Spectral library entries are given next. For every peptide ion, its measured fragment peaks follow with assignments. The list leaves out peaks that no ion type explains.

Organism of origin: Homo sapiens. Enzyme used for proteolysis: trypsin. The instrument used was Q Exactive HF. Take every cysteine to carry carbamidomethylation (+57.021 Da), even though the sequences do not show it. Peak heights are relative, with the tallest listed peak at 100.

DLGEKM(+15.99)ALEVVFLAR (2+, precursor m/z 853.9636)
175.12	17	y1
201.12	25	a2
229.12	19	b2
286.14	24	b3
415.18	15	b4
506.30	15	y4
704.44	22	y6
821.95	50	p-CH4SO++
822.46	95	p-CH4SO++ isotope
833.49	28	y7
946.57	25	y8
1017.60	69	y9
1100.64	100	y10-CH4SO
1164.64	16	y10
Probability: 99%

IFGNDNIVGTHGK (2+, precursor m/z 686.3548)
110.07	14	imm(H)
120.08	74	imm(F)
129.10	15	y1-H2O
204.13	16	y2
233.16	100	a2
239.11	17	internal TH
261.16	11	b2
319.14	13	internal FGN
341.19	23	y3
442.24	12	y4
499.26	49	y5
598.33	56	y6
825.46	14	y8
1111.54	58	y11
Probability: 99%

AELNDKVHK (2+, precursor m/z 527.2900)
102.06	17	imm(E)
110.07	23	imm(H)
129.10	46	y1-H2O
130.09	27	y1-NH3
147.11	35	y1
173.09	94	a2
201.09	100	b2
228.13	8	internal LN
237.13	11	internal VH
266.16	36	y2-H2O
284.17	47	y2
343.16	8	internal LND
370.70	11	y6++
383.24	16	y3
418.24	13	y7-H2O++
418.73	7	y7-NH3++
427.25	29	y7++
457.24	8	internal NDKV
482.76	14	y8-H2O++
491.77	9	y8++
511.33	14	y4
518.28	10	p-H2O++
626.36	17	y5
722.39	9	y6-H2O
723.38	12	y6-NH3
740.41	42	y6
770.41	9	b7
835.48	7	y7-H2O
853.49	35	y7
Probability: 99%

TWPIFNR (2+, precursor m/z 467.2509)
120.08	2	imm(F)
159.09	3	imm(W)
175.12	13	y1
183.15	22	internal PI-CO
211.14	10	internal PI
260.14	55	a2
272.14	2	y2-NH3
288.13	14	b2
323.69	11	y5++
358.21	2	internal PIF
419.20	5	y3-NH3
436.23	28	y3
549.31	18	y4
629.34	9	y5-NH3
646.37	100	y5
Probability: 95%